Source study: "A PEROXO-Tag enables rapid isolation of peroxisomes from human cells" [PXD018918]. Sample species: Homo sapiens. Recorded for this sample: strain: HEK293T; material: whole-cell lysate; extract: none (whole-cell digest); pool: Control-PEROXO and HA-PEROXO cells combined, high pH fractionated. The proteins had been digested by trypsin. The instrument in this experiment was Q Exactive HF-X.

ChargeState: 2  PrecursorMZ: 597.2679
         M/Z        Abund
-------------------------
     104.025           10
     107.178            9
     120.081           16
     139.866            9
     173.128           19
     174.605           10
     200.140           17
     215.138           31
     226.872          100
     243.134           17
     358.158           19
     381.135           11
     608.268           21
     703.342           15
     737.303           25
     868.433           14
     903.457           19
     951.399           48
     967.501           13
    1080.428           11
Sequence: LEDVENLGC[+45.9877]R (confidence 0.99)
Modified residues: methylthio (MMTS) blocking on C9
Formula: C47H80N14O18S2
Calculated mass: 1192.5216 Da
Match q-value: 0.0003
Protein match: Anaphase-promoting complex subunit 7 (ANAPC7, Q9UJX3)
Organism: Homo sapiens
Precursor neutral mass: 1192.521 Da
Stretches of unproven order: N6-L7, G8-R10
Peak identities: 381.135: y3, 608.268: y5, 737.303: y6, 951.399: y8, 1080.428: y9, 243.134: b2, 358.158: b3, 215.138: a2